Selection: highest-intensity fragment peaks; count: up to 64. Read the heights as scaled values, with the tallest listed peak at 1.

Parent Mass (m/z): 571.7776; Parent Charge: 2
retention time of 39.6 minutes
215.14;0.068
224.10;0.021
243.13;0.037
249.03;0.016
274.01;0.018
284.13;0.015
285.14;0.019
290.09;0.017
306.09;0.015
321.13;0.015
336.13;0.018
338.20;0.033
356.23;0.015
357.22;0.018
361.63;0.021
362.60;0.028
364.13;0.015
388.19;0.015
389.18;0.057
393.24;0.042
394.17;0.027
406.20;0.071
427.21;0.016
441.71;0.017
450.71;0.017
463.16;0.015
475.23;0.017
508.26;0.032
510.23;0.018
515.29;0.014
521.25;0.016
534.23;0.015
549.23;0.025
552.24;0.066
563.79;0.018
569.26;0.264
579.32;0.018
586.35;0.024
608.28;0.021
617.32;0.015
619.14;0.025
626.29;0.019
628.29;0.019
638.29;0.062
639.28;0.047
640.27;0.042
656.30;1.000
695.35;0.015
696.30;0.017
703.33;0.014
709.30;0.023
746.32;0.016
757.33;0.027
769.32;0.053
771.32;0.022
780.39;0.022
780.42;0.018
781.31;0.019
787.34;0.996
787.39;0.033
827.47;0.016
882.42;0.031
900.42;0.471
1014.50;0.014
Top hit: ELLMSYSGSR
ID confidence: confident
Alternative assignments: none close
Molecular formula: C48H79N13O17S
Matched intensity: 79%
Cleavages seen: 5 of 9
Precursor neutral mass: 1141.541 Da
Residues the ladder does not order: E1-L2, S7-R10
Peak labels:
- 215.14: a2
- 243.13: b2
- 285.14: y5^2
- 338.20: b3-H2O
- 388.19: y4-H2O
- 389.18: y4-NH3
- 394.17: y7^2
- 406.20: y4
- 441.71: y8-H2O^2
- 450.71: y8^2
- 552.24: y5-NH3
- 569.26: y5
- 638.29: y6-H2O
- 639.28: y6-NH3
- 656.30: y6
- 769.32: y7-H2O
- 787.34: y7
- 882.42: y8-H2O
- 900.42: y8

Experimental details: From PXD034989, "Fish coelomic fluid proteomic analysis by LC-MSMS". Digestion: trypsin. Acquired on timsTOF Pro.